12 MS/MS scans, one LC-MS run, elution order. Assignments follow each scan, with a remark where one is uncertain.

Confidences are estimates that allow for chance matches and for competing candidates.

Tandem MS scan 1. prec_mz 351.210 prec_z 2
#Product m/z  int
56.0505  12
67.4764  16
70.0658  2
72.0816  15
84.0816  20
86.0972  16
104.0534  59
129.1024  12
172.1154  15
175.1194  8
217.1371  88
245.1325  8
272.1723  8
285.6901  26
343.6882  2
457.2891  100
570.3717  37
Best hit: unknown
Precursor neutral mass: 700.405 Da

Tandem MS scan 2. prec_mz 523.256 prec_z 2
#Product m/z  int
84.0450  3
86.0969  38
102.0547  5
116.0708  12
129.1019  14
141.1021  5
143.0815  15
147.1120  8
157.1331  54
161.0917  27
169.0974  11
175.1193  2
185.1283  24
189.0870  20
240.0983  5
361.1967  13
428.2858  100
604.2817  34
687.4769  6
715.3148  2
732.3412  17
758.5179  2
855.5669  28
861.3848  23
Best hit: ALEQGGEWR, probability 95%
Modifications: none
Calculated mass: 1044.4989 Da
Share of listed intensity explained: 46%
Precursor neutral mass: 1044.497 Da
Assigned peaks: 175.1193 (y1); 361.1967 (y2); 604.2817 (y5); 732.3412 (y6); 861.3848 (y7); 185.1283 (b2); 715.3148 (y6-NH3); 157.1331 (a2); 84.0450 (imm(E-H2O)); 86.0969 (imm(L/I)); 102.0547 (imm(E))

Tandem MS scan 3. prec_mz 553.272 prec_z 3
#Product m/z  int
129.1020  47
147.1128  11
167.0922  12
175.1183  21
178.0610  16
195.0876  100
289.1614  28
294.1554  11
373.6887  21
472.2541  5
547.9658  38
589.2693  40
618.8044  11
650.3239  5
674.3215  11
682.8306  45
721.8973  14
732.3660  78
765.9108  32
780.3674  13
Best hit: GHVQSFAAGIEDRDR, probability 90%
Modifications: none
Calculated mass: 1656.7968 Da
Share of listed intensity explained: 52%
Precursor neutral mass: 1656.794 Da
Assigned peaks: 175.1183 (y1); 618.8044 (y11++); 682.8306 (y12++); 732.3660 (y13++); 195.0876 (b2); 294.1554 (b3); 674.3215 (y12-NH3++); 167.0922 (a2)

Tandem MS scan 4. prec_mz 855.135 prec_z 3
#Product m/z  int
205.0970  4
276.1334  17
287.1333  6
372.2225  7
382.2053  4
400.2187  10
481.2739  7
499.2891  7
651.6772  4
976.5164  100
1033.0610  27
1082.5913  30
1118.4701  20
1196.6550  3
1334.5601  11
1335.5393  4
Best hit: TAGGIVLPGSAAEKPNRGEVVAVGTGR, probability 60%
Precursor neutral mass: 2562.383 Da
Assigned peaks: 976.5164 (y20++); 1033.0610 (y21++); 1082.5913 (y22++); 287.1333 (b4); 400.2187 (b5); 499.2891 (b6); 1196.6550 (y12-H2O); 382.2053 (b5-H2O); 481.2739 (b6-H2O); 372.2225 (a5)

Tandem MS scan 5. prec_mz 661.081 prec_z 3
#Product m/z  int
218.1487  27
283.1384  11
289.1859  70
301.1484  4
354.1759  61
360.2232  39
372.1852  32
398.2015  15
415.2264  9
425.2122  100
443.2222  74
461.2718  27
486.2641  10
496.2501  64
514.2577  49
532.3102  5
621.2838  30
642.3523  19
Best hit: no confident match
Precursor neutral mass: 1980.221 Da

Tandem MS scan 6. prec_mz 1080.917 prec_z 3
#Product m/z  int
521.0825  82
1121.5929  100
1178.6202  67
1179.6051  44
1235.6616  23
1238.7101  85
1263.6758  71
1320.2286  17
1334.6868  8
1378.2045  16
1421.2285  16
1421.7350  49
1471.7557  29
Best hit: no confident match
Precursor neutral mass: 3239.729 Da

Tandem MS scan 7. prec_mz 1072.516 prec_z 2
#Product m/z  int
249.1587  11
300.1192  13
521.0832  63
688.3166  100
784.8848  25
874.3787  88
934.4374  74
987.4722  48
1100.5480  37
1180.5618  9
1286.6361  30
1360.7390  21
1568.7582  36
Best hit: YLPDSPGQWLLGEPC[Carbamidomethyl]QQR, probability 90%
Modifications: carbamidomethylation on C15
Calculated mass: 2143.0157 Da
Share of listed intensity explained: 83%
Precursor neutral mass: 2143.017 Da
Assigned peaks: 688.3166 (y5); 874.3787 (y7); 987.4722 (y8); 1100.5480 (y9); 1286.6361 (y10); 1568.7582 (y13); 784.8848 (y13++); 934.4374 (y16++); 249.1587 (a2); 300.1192 (internal PDS)

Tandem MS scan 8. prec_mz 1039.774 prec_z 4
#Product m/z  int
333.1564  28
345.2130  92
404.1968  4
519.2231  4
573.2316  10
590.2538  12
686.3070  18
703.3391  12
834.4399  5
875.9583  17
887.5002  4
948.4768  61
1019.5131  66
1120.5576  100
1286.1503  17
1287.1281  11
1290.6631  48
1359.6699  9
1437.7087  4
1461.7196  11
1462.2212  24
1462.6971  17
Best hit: ANFADAIYLDPLTHTKIEEVGSANFFGITANNEFVTPK at M+1, probability 90%
Modifications: none
Calculated mass: 4154.0637 Da
Share of listed intensity explained: 91%
Precursor neutral mass: 4155.067 Da (M+1 peak)
Assigned peaks: 345.2130 (y3); 834.4399 (y7); 948.4768 (y8); 1019.5131 (y9); 1120.5576 (y10); 1290.6631 (y12); 1437.7087 (y13); 333.1564 (b3); 404.1968 (b4); 519.2231 (b5); 590.2538 (b6); 703.3391 (b7); 1286.1503 (b24++); 1359.6699 (b25++); 1461.7196 (b27++); 573.2316 (b6-NH3); 686.3070 (b7-NH3); 1462.2212 (b27++ isotope)

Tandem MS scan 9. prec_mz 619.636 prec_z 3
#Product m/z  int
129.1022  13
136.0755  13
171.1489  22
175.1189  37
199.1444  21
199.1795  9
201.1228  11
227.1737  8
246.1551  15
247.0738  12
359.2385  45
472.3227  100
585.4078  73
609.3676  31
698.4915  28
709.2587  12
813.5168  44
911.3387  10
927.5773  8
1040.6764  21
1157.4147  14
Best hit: no peptide assigned
Precursor neutral mass: 1855.886 Da

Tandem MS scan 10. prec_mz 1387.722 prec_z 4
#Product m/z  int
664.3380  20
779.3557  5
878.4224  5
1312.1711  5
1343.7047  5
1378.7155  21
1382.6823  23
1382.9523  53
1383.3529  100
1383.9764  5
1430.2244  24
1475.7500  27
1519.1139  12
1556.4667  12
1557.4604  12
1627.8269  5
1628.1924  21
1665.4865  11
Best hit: unidentified
Precursor neutral mass: 5546.859 Da

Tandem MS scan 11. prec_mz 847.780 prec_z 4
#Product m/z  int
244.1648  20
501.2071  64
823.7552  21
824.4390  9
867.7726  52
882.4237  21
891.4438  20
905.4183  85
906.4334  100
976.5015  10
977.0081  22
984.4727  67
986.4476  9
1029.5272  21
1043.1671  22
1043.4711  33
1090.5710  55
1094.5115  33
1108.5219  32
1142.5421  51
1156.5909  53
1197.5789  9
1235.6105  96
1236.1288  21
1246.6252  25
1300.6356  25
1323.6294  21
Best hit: unidentified
Precursor neutral mass: 3387.091 Da

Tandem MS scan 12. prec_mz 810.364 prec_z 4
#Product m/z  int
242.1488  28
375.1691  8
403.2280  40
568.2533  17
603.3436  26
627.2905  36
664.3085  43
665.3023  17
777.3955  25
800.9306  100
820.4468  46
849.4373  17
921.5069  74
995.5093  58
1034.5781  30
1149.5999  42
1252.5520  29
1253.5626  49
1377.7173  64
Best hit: unknown
Precursor neutral mass: 3237.427 Da

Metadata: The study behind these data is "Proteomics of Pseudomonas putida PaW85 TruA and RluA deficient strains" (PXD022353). Sample origin: Pseudomonas putida KT2440. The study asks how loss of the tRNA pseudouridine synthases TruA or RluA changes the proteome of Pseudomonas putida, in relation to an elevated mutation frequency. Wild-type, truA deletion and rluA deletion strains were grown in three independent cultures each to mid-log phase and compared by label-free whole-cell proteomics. Sample details: strain: PaW85 (KT2440 isogenic); material: whole cells; genotype: wild type; medium: M9 glucose + casamino acids; time: mid-log phase. Proteolytic enzyme: trypsin. The instrument used was LTQ Orbitrap XL.